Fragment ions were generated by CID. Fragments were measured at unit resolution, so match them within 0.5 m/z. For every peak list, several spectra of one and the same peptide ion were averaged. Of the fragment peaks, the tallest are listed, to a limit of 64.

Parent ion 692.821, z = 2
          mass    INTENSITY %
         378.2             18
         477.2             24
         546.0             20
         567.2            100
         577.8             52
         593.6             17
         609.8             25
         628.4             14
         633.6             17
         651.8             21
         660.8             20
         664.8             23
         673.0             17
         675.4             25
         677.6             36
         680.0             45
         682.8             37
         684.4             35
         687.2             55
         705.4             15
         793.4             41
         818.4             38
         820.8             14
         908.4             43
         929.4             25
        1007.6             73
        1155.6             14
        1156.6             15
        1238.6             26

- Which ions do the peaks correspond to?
  567.2 is y4, 793.4 is y6, 908.4 is y7, 1007.6 is y8, 577.8 is y9 2+, 378.2 is b3, 477.2 is b4, 705.4 is b6, 818.4 is b7, 1238.6 is b10

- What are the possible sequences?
  MVM(+15.99)VDLLC(+57.02)EMK (0.90) or M(+15.99)VMVDLLC(+57.02)EMK (0.05)
Too few site-determining ions to place the modification firmly.

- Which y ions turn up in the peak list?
  y4, y6, y7, y8 and y9.

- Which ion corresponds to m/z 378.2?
  The peak at m/z 378.2 is the ion b3, which here means the first 3 residues (MVM), charge 1+.

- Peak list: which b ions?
  b3, b4, b6, b7 and b10.